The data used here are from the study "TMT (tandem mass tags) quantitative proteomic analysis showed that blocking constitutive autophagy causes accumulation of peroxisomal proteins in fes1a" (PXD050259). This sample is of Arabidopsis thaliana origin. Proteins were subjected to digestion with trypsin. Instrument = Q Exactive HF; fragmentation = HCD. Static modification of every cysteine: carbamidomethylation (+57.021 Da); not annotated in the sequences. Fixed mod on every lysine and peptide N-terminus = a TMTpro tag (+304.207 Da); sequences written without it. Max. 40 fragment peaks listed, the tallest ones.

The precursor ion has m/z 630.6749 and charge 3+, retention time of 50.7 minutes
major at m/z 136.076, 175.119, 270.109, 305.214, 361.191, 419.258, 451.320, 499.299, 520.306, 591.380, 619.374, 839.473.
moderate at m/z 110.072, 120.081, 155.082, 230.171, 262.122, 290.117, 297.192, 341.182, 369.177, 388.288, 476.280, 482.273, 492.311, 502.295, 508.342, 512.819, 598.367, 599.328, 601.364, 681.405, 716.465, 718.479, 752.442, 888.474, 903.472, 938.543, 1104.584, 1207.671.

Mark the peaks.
{"175.119": "y1 +R", "499.299": "y5", "598.367": "y6 +V", "903.472": "y9 +SAM[+15.9949]", "419.258": "b1 +N", "520.306": "b2 +T", "619.374": "b3 +V", "888.474": "b6 +PGD", "482.273": "y5-17", "681.405": "y7-64", "752.442": "y8-64", "839.473": "y9-64", "938.543": "y10-64", "502.295": "b2-18", "601.364": "b3-18", "492.311": "a2", "591.380": "a3", "155.082": "internal PG", "270.109": "internal PGD", "369.177": "internal VPGD", "305.214": "tag ion"}

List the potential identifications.
1. NTVPGDVSAM[+15.9949]VPGGIR - 99%

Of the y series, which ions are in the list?
y1, y5, y6 and y9.

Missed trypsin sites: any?
Zero missed sites.

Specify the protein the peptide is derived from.
Serine hydroxymethyltransferase 1, mitochondrial (SHM1, Q9SZJ5), residues 415 to 430 (other genes whose proteins hold it: 4).